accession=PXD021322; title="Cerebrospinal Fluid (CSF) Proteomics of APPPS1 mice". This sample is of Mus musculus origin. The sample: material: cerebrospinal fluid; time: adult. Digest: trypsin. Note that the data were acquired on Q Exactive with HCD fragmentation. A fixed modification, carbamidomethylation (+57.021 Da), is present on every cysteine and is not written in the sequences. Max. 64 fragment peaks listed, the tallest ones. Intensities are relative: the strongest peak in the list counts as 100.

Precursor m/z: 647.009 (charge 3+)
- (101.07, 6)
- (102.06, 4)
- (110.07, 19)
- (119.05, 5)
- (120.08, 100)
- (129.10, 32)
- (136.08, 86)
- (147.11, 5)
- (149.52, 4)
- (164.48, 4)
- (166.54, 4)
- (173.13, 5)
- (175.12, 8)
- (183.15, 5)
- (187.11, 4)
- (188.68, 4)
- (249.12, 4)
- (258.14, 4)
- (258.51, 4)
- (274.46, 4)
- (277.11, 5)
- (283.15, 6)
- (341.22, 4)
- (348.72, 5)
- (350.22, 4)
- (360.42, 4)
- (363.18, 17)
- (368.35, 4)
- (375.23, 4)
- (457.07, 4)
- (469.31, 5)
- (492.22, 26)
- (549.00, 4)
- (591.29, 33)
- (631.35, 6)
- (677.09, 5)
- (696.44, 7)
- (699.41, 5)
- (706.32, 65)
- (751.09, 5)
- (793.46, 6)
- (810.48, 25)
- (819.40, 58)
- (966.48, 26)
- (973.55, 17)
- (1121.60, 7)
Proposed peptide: KQLVAGVNYFLDVEMGR
How sure: almost certain
Mods: none
Intensity explained: 74%
Bonds covered: 10 of 16
Protein match: Cystatin-C (Cst3, P21460)
Neutral mass: 1938.005 Da
Residues the ladder does not order: K1-V4, A5-V7, M15-G16
Annotation: 175.12 y1, 363.18 y3, 492.22 y4, 591.29 y5, 706.32 y6, 819.40 y7, 966.48 y8, 469.31 b4, 696.44 b7, 348.72 b7++, 810.48 b8, 973.55 b9, 120.08 b2-H2O++, 793.46 b8-NH3, 101.07 immonium Q, 102.06 immonium E, 136.08 immonium Y